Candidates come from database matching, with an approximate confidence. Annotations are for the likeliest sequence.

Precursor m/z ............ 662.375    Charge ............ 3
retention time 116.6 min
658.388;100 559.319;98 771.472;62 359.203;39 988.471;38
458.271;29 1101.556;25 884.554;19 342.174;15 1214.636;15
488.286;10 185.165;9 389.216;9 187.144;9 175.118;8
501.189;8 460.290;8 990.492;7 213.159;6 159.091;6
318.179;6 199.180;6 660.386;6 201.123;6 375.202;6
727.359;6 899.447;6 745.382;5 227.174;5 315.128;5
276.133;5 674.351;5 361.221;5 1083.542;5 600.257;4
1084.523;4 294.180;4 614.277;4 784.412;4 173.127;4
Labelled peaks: 175.12 [y(1)], 359.20 [y(3)], 458.27 [y(4)], 559.32 [y(5)], 658.39 [y(6)], 771.47 [y(7)], 884.55 [y(8)], 318.18 [b(3)], 389.22 [b(4)], 488.29 [b(5)], 674.35 [b(7)], 745.38 [b(8)], 988.47 [b(10)], 1101.56 [b(11)], 1214.64 [b(12)], 342.17 [y(3)-NH3], 1083.54 [b(11)-H2O], 1084.52 [b(11)-NH3], 361.22 [a(4)], 460.29 [a(5)], 173.13 [int VT-CO], 185.17 [int IV-CO], 199.18 [int LL-CO], 201.12 [int VT], 213.16 [int IV], 227.17 [int LL], 276.13 [int GFA], 315.13 [int AQD], 375.20 [int GFAV]
Peptide call: LGFAVGEAQDLLIVTVPSR [high, 99%]
Formula: C90H149N23O27
Monoisotopic mass: 1984.0993 Da
Share of listed intensity explained: 90%
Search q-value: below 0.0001
From protein: Phenylalanine--tRNA ligase beta subunit (pheT, A0ABM5LZQ7)
Protein positions: 441-459
Order taken from the database: L1-F3, G6-E7, Q9-D10, P17-S18

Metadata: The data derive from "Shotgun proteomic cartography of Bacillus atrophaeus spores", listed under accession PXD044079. Origin (species): Bacillus atrophaeus ATCC 9372. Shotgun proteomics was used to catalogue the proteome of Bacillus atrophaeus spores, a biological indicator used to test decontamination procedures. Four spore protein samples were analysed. Conditions of this sample: strain: ATCC 9372; material: spores; extract: SDS-PAGE single band, trypsin digest. Proteolysis was carried out with trypsin. Acquired on Q Exactive HF.